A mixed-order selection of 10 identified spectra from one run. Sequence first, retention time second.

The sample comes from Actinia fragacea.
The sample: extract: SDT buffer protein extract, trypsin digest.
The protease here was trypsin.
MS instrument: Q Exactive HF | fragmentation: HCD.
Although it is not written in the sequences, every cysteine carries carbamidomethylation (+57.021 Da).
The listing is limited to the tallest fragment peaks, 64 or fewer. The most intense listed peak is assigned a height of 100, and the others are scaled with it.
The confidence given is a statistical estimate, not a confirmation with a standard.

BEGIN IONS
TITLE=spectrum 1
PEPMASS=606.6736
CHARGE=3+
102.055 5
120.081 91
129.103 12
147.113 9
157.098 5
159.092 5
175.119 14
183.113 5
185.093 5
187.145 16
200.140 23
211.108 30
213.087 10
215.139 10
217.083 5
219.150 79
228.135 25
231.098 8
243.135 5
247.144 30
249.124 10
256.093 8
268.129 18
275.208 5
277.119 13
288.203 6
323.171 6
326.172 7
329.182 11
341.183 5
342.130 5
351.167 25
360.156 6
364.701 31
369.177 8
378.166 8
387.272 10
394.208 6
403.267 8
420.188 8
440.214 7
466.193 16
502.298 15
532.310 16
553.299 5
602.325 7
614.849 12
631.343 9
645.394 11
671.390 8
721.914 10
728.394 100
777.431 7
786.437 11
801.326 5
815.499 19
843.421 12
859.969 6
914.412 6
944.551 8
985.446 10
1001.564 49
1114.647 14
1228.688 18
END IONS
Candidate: VFETINLGEGLIEQKK
Confidence: 99%
Fragment annotation: imm E 102.055; imm F 120.081; y1-H2O 129.103; y1 147.113; internal TI-CO 187.145; internal IN-CO 200.140; internal ET-H2O 213.087; internal TI 215.139; a2 219.150; internal IN 228.135; internal ET 231.098; internal IE 243.135; b2 247.144; internal FE-CO 249.124; y2 275.208; internal FE 277.119; internal TIN 329.182; internal FET-H2O 360.156; internal FET 378.166; y3 403.267; y4 532.310; y11²⁺ 614.849; y5 645.394; y12²⁺ 671.390; y13²⁺ 721.914; y14-H2O²⁺ 777.431; y14²⁺ 786.437; y7 815.499; y15²⁺ 859.969; y8 944.551; y9 1001.564; y10 1114.647; y11 1228.688
Elution time: 56.4 minutes

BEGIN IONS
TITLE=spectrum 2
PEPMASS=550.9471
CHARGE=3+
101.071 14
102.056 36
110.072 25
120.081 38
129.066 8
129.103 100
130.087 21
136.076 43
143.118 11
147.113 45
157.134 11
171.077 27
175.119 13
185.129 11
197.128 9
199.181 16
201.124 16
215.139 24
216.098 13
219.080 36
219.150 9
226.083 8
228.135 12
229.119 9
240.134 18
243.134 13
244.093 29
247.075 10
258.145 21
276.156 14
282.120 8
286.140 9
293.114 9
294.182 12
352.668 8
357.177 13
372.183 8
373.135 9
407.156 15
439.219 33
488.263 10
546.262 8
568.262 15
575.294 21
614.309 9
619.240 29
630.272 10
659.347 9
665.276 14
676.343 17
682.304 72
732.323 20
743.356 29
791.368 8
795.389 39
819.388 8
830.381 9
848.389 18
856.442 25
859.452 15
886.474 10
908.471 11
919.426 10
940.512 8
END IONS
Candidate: IKENEELINEYEK
Confidence: 99%
Fragment annotation: imm E 102.056; y1-H2O 129.103; y1-NH3 130.087; imm Y 136.076; y1 147.113; y2-H2O 258.145; y2 276.156; internal INE 357.177; b6²⁺ 372.183; internal ENE 373.135; internal NEY 407.156; y3 439.219; y4 568.262; b5 614.309; y5-NH3 665.276; y5 682.304; b6 743.356; y6 795.389; b7 856.442; y7 908.471
Elution time: 29.8 minutes

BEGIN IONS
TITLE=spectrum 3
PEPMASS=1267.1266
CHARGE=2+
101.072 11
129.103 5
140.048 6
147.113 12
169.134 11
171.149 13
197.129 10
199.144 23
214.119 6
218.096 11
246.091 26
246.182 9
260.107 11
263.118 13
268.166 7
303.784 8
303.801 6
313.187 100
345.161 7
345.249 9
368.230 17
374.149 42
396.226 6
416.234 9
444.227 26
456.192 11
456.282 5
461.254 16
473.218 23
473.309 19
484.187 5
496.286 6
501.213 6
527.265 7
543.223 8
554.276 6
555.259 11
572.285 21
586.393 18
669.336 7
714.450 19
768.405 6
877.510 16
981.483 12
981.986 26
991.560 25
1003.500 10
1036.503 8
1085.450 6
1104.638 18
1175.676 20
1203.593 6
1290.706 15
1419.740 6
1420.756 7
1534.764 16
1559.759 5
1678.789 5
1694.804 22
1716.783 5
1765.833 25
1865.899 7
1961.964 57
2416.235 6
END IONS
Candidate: VVNMQPVACDEDALNYQLQVVK
Confidence: 99%
Fragment annotation: imm Q 101.072; y1-H2O 129.103; y1 147.113; internal PV-CO 169.134; a2 171.149; internal PV 197.129; b2 199.144; internal VN 214.119; internal NM-CO 218.096; internal NM 246.091; y2 246.182; internal MQ 260.107; internal PVA 268.166; b3 313.187; internal VNM 345.161; y3 345.249; internal NMQ 374.149; internal QPVA 396.226; a4 416.234; b4 444.227; y4-NH3 456.282; internal VNMQ 473.218; y4 473.309; internal PVACD 543.223; b5-H2O 554.276; b5-NH3 555.259; b5 572.285; y5 586.393; b6 669.336; y6 714.450; b7 768.405; y7 877.510; y17²⁺ 981.483; y17²⁺ M+1 981.986; y8 991.560; y18-H2O²⁺ 1036.503; y9 1104.638; y10 1175.676; y11 1290.706; y12 1419.740; y13 1534.764; y14 1694.804; y15 1765.833; y17 1961.964
Elution time: 64.5 minutes

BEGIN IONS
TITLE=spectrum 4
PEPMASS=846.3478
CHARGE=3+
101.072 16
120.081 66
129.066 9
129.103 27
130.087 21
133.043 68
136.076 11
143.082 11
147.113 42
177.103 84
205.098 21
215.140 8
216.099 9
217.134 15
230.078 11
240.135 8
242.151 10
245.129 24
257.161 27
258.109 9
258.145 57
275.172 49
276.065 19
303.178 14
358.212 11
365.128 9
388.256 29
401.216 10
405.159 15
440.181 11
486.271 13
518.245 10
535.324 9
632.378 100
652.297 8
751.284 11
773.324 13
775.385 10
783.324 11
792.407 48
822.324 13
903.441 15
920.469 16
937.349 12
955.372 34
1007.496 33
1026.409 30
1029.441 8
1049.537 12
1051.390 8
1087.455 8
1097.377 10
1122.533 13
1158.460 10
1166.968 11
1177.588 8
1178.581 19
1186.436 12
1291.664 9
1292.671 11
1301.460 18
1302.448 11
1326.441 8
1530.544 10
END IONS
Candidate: GFCDFRGDACDNDSQCPFIQK
Confidence: 99%
Fragment annotation: imm Q 101.072; imm F 120.081; y1-H2O 129.103; y1-NH3 130.087; imm C(cam) 133.043; y1 147.113; a2 177.103; b2 205.098; internal SQ 216.099; internal PF-CO 217.134; internal DN 230.078; internal IQ 242.151; internal PF 245.129; y2-H2O 257.161; y2-NH3 258.145; y2 275.172; internal CD 276.065; internal PFI 358.212; b3 365.128; y3 388.256; internal CPF 405.159; internal PFIQ 486.271; internal CPFI 518.245; y4 535.324; y5 632.378; y6-NH3 775.385; b6 783.324; y6 792.407; y7-NH3 903.441; y7 920.469; b8 955.372; y8 1007.496; b9 1026.409; y17²⁺ 1029.441; y9 1122.533; y19-NH3²⁺ 1158.460; y19²⁺ 1166.968; b10 1186.436; b11 1301.460; b13 1530.544
Elution time: 47.3 minutes

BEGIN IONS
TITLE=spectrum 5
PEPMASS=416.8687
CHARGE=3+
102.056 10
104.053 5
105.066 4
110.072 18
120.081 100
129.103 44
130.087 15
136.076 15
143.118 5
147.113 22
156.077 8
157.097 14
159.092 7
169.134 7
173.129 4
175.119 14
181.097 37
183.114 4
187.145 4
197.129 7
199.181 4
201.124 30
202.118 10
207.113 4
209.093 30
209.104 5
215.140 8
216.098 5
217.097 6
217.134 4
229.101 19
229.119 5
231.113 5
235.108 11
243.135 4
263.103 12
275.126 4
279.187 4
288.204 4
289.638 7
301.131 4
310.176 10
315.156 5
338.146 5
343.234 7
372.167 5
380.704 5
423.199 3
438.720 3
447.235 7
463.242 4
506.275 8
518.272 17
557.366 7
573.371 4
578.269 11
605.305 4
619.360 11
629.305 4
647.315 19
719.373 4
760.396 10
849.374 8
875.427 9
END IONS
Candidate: EPFDLEAHYK
Confidence: 99%
Fragment annotation: a1 102.056; imm H 110.072; imm F 120.081; y1-H2O 129.103; y1-NH3 130.087; imm Y 136.076; y1 147.113; internal DL-CO 201.124; b2-H2O 209.093; internal AH 209.104; internal LE-CO 215.140; internal DL 229.119; internal FD-CO 235.108; internal LE 243.135; internal FD 263.103; internal HY 301.131; y2 310.176; y5-H2O²⁺ 315.156; internal EAH 338.146; internal AHY 372.167; y6²⁺ 380.704; y3 447.235; y4 518.272; y5-H2O 629.305; y5 647.315; y6 760.396; y7 875.427
Elution time: 34.9 minutes

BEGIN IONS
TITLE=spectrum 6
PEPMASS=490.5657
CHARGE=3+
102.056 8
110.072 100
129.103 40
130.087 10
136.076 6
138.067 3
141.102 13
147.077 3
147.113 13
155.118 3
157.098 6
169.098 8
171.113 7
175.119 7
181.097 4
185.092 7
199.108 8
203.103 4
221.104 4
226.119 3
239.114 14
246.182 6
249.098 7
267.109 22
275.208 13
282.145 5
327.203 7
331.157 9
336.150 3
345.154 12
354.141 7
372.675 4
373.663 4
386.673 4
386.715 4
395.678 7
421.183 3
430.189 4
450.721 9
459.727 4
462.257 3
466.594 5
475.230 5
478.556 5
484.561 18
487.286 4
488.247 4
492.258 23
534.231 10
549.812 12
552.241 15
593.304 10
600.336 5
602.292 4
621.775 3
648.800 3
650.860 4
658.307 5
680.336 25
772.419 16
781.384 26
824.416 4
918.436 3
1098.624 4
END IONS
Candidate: HESPTHTSTPYGR
Confidence: 99%
Fragment annotation: imm E 102.056; imm H 110.072; imm Y 136.076; internal SP-CO 157.098; internal PT-CO 171.113; y1 175.119; internal PT-H2O 181.097; internal SP 185.092; internal PT 199.108; a2 239.114; b2-H2O 249.098; b2 267.109; b6-H2O²⁺ 336.150; b6²⁺ 345.154; b3 354.141; b7-H2O²⁺ 386.673; b7²⁺ 395.678; b8-H2O²⁺ 430.189; y8-H2O²⁺ 450.721; y8²⁺ 459.727; y4-NH3 475.230; p-H2O³⁺ 484.561; y4 492.258; b5-H2O 534.231; b5 552.241; y5 593.304; y11²⁺ 602.292; y12-NH3²⁺ 658.307; y6 680.336; y7 781.384; y8 918.436
Elution time: 8.5 minutes

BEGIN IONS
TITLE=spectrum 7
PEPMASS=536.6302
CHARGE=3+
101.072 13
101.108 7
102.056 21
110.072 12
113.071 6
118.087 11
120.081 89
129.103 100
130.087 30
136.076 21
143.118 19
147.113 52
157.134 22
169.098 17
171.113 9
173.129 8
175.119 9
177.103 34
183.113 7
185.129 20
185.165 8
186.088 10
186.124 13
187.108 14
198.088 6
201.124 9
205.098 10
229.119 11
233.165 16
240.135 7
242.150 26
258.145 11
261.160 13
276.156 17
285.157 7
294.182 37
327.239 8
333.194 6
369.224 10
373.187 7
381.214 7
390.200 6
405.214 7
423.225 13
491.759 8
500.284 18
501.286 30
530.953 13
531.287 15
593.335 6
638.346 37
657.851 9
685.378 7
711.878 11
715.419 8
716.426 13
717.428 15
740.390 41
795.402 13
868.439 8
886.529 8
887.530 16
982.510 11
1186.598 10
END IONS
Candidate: KGFPNRIPFQEFK
Confidence: 99%
Fragment annotation: imm Q 101.072; a1 101.108; imm E 102.056; imm F 120.081; y1-H2O 129.103; y1-NH3 130.087; y1 147.113; b2-NH3 169.098; b2 186.124; y2 294.182; b3 333.194; internal PFQ 373.187; y3-H2O 405.214; y3 423.225; p-NH3³⁺ 530.953; p-NH3³⁺ M+1 531.287; b10²⁺ 593.335; y10²⁺ 638.346; b11²⁺ 657.851; y11²⁺ 711.878; y12²⁺ 740.390; y6 795.402
Elution time: 38.9 minutes

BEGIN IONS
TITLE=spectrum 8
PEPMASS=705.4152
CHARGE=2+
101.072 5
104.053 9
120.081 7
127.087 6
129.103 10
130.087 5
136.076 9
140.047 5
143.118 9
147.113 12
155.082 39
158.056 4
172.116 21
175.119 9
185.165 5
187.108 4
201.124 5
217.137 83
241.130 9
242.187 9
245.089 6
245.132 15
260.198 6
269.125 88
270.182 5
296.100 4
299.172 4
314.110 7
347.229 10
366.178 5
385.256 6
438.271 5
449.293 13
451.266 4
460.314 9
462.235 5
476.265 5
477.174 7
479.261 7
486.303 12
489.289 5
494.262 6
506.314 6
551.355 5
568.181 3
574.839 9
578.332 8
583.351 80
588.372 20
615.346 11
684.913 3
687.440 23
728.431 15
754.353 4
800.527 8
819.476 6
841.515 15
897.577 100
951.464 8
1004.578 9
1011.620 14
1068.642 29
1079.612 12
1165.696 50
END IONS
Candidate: MIPGNPLVQLSLK
Confidence: 99%
Fragment annotation: imm Q 101.072; imm M 104.053; internal PG-CO 127.087; y1-H2O 129.103; y1-NH3 130.087; y1 147.113; internal PG 155.082; internal LS 201.124; a2 217.137; y2-H2O 242.187; b2 245.132; y2 260.198; internal PGN 269.125; y3 347.229; internal PGNP 366.178; internal PLVQ 438.271; y8²⁺ 449.293; y4 460.314; internal PGNPL 479.261; y9²⁺ 506.314; internal PLVQL 551.355; y11-NH3²⁺ 574.839; internal PGNPLV 578.332; y11²⁺ 583.351; y5 588.372; y6 687.440; y7 800.527; y8 897.577; y9 1011.620; y10 1068.642; y11 1165.696
Elution time: 65.3 minutes

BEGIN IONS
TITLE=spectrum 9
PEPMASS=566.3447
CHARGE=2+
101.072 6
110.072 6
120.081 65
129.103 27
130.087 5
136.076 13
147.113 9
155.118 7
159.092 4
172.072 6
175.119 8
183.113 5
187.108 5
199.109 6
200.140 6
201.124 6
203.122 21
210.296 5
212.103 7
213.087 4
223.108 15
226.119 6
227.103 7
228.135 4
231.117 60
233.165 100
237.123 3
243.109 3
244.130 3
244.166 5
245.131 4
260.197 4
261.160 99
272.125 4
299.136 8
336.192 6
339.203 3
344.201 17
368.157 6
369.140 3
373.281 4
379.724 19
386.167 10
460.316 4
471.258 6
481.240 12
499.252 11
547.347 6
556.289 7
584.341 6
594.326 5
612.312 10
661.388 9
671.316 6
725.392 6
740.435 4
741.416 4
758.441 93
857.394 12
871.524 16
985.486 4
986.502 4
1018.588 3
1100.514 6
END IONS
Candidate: LFIPNSSLLK
Confidence: 99%
Fragment annotation: imm F 120.081; y1-H2O 129.103; y1-NH3 130.087; y1 147.113; internal SL-H2O 183.113; internal SL 201.124; internal PN 212.103; a2 233.165; y2 260.197; b2 261.160; internal PNS 299.136; y3 373.281; y7²⁺ 379.724; internal PNSS 386.167; y4 460.316; internal PNSSL 499.252; y5 547.347; y6 661.388; y7-H2O 740.435; y7-NH3 741.416; y7 758.441; y8 871.524; y9 1018.588
Elution time: 57.0 minutes

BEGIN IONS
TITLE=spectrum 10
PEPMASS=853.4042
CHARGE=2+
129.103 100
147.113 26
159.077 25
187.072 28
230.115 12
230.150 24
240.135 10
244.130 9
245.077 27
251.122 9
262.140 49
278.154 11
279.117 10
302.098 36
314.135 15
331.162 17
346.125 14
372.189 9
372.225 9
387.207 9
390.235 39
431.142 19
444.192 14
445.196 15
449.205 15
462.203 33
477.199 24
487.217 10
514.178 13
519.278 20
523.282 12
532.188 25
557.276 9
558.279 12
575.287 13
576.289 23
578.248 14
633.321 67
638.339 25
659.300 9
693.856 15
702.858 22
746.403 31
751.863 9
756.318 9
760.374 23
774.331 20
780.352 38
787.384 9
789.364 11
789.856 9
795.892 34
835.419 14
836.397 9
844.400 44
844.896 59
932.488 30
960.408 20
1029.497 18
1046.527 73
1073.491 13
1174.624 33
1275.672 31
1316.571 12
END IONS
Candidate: DADETKNWINEKDK
Confidence: 99%
Fragment annotation: y1-H2O 129.103; y1 147.113; a2 159.077; b2 187.072; internal TK 230.150; y2-H2O 244.130; internal DE 245.077; y2 262.140; b3 302.098; internal DET 346.125; internal NEK 372.189; y3-H2O 372.225; y3 390.235; b4 431.142; internal NEKD 487.217; b5-H2O 514.178; y4 519.278; b5 532.188; y5 633.321; y10²⁺ 638.339; y11-H2O²⁺ 693.856; y11²⁺ 702.858; y6 746.403; y12-NH3²⁺ 751.863; b7-H2O 756.318; y12²⁺ 760.374; b7 774.331; b13²⁺ 780.352; y13-NH3²⁺ 787.384; y13²⁺ 795.892; p-H2O²⁺ 844.400; p-NH3²⁺ 844.896; y7 932.488; b8 960.408; y8-NH3 1029.497; y8 1046.527; b9 1073.491; y9 1174.624; y10 1275.672; b11 1316.571
Elution time: 20.7 minutes